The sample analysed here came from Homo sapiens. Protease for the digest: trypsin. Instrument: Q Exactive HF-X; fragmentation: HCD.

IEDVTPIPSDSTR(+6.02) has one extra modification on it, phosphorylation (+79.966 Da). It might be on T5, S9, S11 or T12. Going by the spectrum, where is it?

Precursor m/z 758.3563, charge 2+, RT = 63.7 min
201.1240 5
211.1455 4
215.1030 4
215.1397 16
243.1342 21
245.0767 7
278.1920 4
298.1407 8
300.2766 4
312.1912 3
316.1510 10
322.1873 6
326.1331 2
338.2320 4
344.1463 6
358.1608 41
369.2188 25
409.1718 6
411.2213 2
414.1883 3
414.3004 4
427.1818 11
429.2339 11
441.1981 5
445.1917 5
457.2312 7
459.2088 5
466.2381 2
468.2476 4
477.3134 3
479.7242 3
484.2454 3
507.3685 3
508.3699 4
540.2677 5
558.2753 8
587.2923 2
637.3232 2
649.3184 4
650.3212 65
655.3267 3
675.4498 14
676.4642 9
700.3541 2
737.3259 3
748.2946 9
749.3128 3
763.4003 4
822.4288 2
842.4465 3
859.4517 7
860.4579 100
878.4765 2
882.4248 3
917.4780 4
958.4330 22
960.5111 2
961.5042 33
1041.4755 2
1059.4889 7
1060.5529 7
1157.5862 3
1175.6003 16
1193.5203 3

site: S9 | peptide: IEDVTPIPS(+79.97)DSTR(+6.02). Localization to S9 is in line with y3 at 369.2188 and y4 at 484.2454; localization to S11 is not. The modification must be on S9, not on T12, to fit y3 at 369.2188 and y4 at 484.2454. ion(s): b5 at 558.2753, y6 at 748.2946 and y8 at 958.4330 | fits: S9 | does not fit: T5.

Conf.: 0.98
Fragment assignments: internal VT at 201.1240 | internal PI at 211.1455 | internal DV at 215.1030 | a2 at 215.1397 | b2 at 243.1342 | internal ED at 245.0767 | internal DVT-18 at 298.1407 | internal TPI at 312.1912 | internal DVT at 316.1510 | internal EDV-18 at 326.1331 | internal EDV at 344.1463 | b3 at 358.1608 | y3 at 369.2188 | a4 at 429.2339 | internal EDVT at 445.1917 | b4 at 457.2312 | y4-18 at 466.2381 | y8^2 at 479.7242 | y4 at 484.2454 | b5-18 at 540.2677 | b5 at 558.2753 | b6-18 at 637.3232 | y6-98 at 650.3212 | b6 at 655.3267 | y6 at 748.2946 | y7-98 at 763.4003 | y8-98 at 860.4579 | y8 at 958.4330 | y9-98 at 961.5042 | y9-18 at 1041.4755 | y9 at 1059.4889 | y11-98 at 1175.6003